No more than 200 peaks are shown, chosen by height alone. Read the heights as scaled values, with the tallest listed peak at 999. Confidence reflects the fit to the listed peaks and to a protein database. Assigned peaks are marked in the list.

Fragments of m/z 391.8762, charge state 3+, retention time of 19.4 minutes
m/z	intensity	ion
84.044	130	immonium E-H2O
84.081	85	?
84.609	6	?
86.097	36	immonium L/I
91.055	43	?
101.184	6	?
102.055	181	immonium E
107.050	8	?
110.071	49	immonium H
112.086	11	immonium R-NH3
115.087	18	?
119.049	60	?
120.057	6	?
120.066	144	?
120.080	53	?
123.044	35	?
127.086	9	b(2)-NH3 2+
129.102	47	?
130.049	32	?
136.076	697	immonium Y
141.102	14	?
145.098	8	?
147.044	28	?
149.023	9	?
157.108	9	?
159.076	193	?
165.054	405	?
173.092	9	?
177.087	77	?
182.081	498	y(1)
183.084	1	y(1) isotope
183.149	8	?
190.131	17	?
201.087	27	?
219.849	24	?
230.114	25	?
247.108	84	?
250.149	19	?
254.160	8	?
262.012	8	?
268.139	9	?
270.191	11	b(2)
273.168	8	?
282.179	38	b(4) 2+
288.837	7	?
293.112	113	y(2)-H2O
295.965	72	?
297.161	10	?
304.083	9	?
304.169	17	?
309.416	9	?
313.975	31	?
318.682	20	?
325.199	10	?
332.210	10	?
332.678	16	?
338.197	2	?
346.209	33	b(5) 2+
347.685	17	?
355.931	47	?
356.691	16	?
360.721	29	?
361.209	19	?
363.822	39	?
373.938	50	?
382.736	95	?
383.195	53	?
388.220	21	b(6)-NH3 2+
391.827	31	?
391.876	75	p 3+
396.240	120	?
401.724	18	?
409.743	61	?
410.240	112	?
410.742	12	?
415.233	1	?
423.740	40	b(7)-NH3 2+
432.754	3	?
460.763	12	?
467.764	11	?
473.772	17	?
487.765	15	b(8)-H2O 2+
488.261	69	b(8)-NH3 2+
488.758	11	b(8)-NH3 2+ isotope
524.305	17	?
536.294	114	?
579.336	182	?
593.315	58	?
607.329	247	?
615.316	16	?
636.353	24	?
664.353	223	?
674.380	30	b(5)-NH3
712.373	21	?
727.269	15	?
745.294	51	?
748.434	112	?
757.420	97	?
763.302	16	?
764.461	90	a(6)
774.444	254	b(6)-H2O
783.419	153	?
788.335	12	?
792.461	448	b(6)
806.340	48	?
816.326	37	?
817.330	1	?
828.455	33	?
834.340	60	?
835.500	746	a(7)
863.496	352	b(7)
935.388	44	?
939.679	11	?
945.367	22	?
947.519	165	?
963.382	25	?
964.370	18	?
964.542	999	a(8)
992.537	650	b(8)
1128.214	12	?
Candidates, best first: {"RLHRQTAEY": "secure"}
Modifications: none
Elemental formula: C50H80N18O15
Calculated mass: 1172.6051 Da
Mass error: +1.5 ppm
Share of listed intensity explained: 56%
Cleavages seen: 6 of 8
From protein: Outer dense fiber protein 2 (ODF2, Q5BJF6)
Location: 493-501
Taxon: Homo sapiens
Order not fixed by the main ion series: R1-L2, H3-R4

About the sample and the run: Sample source (organism): Homo sapiens. Recorded for this sample: extract: MHC class I immunoprecipitated peptides. No protease was used to prepare these peptides. These spectra were measured on orbitrap.